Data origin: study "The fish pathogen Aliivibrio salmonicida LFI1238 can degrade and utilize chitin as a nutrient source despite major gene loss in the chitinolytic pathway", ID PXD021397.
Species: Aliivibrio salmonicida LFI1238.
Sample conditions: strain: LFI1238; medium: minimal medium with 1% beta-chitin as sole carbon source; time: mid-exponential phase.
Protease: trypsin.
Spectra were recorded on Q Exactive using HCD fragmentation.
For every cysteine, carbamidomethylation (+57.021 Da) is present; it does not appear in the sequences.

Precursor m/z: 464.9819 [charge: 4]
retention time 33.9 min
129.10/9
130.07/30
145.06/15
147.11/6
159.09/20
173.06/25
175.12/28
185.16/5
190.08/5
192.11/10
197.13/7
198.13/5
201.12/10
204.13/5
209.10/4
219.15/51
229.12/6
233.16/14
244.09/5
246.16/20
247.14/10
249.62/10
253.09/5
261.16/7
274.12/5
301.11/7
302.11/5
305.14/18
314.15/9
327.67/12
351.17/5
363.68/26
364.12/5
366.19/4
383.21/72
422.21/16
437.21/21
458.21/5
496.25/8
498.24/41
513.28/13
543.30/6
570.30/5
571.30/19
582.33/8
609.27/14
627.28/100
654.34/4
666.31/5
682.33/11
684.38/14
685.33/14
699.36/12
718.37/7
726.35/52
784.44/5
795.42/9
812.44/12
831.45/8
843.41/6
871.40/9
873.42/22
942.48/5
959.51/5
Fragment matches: 145.06 -> a2 | 159.09 -> imm W | 173.06 -> b2 | 175.12 -> y1 | 192.11 -> y3(2+) | 201.12 -> internal VE-CO | 209.10 -> internal HA | 219.15 -> internal FV-CO | 229.12 -> internal VE | 233.16 -> internal LF-CO | 244.09 -> internal DQ | 246.16 -> y2 | 247.14 -> internal FV | 249.62 -> y4(2+) | 253.09 -> internal DH | 261.16 -> internal LF | 274.12 -> internal DW-CO | 301.11 -> b3 | 302.11 -> internal DW | 305.14 -> y5-H2O(2+) | 314.15 -> y5(2+) | 363.68 -> y6(2+) | 366.19 -> y3-NH3 | 383.21 -> y3 | 437.21 -> y7(2+) | 458.21 -> internal RDW | 498.24 -> y4 | 513.28 -> internal DQIR | 570.30 -> b5 | 571.30 -> internal IRDW | 609.27 -> y5-H2O | 627.28 -> y5 | 685.33 -> b6 | 726.35 -> y6 | 843.41 -> a7 | 871.40 -> b7 | 873.42 -> y7
Possible identities:
1. GDQIRDWLFVEDHAR: 0.99
Modified residues: none; Molecular formula: C82H121N25O25; Calculated monoisotopic mass: 1855.8965 Da; Precursor mass error: +1.0 ppm; Backbone bonds with an ion: 12 of 14; From protein: dTDP-glucose 4,6-dehydratase (rmlB, B6EHC6); Position in protein: 233-247; Species: Aliivibrio salmonicida; Order not fixed by the main ion series: G1-D2, I4-R5